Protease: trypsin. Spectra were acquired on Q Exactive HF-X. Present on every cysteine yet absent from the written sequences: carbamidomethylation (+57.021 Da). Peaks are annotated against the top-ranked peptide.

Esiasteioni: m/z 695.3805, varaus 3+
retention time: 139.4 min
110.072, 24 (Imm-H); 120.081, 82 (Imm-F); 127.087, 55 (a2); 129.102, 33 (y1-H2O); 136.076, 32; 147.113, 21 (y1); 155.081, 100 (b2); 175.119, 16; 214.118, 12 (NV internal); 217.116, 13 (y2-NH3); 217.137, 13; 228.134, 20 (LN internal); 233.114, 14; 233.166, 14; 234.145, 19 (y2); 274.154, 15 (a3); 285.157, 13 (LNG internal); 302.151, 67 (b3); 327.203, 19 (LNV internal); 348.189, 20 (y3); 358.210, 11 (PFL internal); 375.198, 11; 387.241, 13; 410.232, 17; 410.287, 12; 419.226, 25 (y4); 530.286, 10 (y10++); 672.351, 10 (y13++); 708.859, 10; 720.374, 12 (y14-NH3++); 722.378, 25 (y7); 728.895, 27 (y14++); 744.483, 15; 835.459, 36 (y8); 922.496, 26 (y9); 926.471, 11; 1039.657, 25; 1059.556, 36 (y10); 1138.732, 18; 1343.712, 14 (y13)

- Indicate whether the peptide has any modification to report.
  No, there is none to report.

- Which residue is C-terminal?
  K = lysine.

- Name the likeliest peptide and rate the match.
  GPFLNVLNGIHSLGFVANSK
Estimated probability: 99%

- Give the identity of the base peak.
  The identity of the m/z 155.081 peak is b2: the first 2 residues (GP), charge 1+.

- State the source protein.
  Calponin-homology (CH) domain-containing protein (DPMN_010357, A0A9D4S1G5, Dreissena polymorpha), residues 130 to 149.